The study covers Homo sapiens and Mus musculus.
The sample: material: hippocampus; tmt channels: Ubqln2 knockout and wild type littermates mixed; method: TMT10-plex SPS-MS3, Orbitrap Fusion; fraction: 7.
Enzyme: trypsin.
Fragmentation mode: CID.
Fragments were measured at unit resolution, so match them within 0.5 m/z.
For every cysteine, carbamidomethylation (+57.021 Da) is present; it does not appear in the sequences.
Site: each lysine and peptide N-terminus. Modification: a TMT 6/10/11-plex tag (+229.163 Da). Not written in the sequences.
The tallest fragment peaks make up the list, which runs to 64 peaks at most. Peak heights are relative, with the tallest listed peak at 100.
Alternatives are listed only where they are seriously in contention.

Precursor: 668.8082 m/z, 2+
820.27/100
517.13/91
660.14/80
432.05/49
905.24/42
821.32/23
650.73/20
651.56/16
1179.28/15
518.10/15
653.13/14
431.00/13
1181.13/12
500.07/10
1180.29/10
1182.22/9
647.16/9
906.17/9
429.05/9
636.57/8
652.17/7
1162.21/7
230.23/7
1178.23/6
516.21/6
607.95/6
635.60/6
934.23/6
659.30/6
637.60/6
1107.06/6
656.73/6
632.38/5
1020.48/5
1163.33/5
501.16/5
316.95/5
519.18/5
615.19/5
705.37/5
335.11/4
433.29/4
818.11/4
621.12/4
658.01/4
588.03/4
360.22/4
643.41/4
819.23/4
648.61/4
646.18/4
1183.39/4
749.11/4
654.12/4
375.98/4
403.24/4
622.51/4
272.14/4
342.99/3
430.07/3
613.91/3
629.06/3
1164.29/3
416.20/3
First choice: SDSWDNNNR
Assignment confidence: very strong
Chemical formula: C51[13C]4H82N17[15N]O21
Calculated mass: 1335.6006 Da
Intensity explained: 57%
Cleavages seen: 4 of 8
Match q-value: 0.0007
Source protein: Trinucleotide repeat-containing gene 6B protein (Tnrc6b, Q8BKI2)
Protein's organism: Mus musculus
Residues whose order the peaks leave open: S1-D2, W4-D5, N7-R9
Fragment annotation: 432.05 b2 | 500.07 y4-NH3 | 517.13 y4 | 518.10 y4 iso1 | 519.18 b3 | 615.19 y5-NH3 | 660.14 p-H2O++ | 820.27 b5 | 821.32 b5 iso1 | 905.24 y7 | 906.17 y7 iso1 | 934.23 b6